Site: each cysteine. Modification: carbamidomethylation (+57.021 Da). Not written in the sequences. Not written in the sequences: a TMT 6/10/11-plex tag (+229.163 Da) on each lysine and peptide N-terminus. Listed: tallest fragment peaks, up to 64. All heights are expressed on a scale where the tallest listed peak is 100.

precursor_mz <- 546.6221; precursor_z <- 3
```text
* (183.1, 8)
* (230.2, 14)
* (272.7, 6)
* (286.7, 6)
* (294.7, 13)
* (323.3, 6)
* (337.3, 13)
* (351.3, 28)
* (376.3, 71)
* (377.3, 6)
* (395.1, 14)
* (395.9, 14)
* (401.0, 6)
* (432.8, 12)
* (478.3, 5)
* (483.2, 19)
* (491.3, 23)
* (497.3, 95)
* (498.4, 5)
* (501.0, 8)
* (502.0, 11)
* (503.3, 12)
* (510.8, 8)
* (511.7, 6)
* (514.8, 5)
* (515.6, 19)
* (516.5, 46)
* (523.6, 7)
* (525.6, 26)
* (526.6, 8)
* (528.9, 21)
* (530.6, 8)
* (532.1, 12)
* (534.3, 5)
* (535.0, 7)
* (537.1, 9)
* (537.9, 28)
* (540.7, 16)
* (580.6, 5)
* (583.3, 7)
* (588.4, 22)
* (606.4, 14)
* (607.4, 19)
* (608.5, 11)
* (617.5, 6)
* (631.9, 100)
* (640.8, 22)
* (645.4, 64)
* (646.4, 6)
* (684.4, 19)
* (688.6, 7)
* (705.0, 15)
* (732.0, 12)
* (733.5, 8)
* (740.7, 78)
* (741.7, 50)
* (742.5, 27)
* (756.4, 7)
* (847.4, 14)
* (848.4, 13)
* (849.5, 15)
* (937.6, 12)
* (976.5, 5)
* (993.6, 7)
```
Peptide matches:
- GREEYEGPN(deam)K (confident)
Chemical formula: C65[13C]8H114N16[15N]2O24
Calculated monoisotopic mass: 1636.8462 Da
Explained intensity: 43%
Backbone bonds with an ion: 7 of 9
From protein: Splicing factor, proline- and glutamine-rich (SFPQ, P23246)
Residues: 694-703
Neutral mass: 1636.844 Da
Residues the ladder does not order: G1-E3
Fragment annotation: b3²⁺ (286.7) | y3²⁺ (294.7) | y4²⁺ (323.3) | b4²⁺ (351.3) | y1 (376.3) | y1 13C (377.3) | b5²⁺ (432.8) | y2 (491.3) | b6²⁺ (497.3) | precursor-H2O³⁺ (540.7) | y3 (588.4) | b9²⁺ (631.9) | y4 (645.4) | y4 13C (646.4) | b4-NH3 (684.4) | y5-H2O (756.4) | y6 (937.6) | b6-NH3 (976.5) | b6 (993.6)

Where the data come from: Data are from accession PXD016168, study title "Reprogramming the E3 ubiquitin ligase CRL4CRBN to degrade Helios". Sample from Homo sapiens. Protein digestion was performed with trypsin. Fragmentation: CID; instrument: Orbitrap Fusion Lumos. Fragment masses are of low resolution, good to about 0.5 m/z.